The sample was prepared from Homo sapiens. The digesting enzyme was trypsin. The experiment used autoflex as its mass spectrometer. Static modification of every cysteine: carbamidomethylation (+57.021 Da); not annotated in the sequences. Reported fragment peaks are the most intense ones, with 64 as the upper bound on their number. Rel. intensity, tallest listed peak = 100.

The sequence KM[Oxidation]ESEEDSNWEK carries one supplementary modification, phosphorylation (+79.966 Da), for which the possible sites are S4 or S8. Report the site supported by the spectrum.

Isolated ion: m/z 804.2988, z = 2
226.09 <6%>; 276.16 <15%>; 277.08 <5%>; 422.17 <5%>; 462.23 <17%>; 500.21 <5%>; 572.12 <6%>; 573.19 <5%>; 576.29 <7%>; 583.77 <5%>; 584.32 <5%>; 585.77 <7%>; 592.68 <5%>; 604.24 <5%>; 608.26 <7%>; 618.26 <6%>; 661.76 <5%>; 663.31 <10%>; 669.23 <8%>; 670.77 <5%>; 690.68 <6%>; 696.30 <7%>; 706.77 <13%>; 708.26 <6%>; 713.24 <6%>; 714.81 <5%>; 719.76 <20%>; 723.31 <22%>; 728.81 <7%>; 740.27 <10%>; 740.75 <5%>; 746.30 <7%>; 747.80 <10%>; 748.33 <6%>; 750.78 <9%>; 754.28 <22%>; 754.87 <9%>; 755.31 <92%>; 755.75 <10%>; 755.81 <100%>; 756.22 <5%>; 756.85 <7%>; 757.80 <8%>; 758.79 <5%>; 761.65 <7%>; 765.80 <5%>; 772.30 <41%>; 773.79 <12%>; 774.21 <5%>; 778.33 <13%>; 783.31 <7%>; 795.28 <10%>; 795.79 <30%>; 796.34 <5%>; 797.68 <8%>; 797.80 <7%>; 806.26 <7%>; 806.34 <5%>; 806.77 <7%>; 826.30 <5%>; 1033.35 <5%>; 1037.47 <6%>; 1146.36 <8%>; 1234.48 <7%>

Modification site S4, peptide KM[Oxidation]ES[Phospho]EEDSNWEK. Ion evidence (y5 at 663.31 and y6 at 778.33) fits S4, not S8.

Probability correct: 0.99
Fragment annotation: 276.16 -> y2, 462.23 -> y3, 576.29 -> y4, 663.31 -> y5, 708.26 -> y11-CH4SO++, 740.27 -> y11++, 755.31 -> p-H3PO4++, 755.81 -> p-H3PO4++ 13C, 772.30 -> p-CH4SO++, 778.33 -> y6, 795.28 -> p-H2O++, 795.79 -> p-NH3++, 1146.36 -> b9, 1234.48 -> b10-H3PO4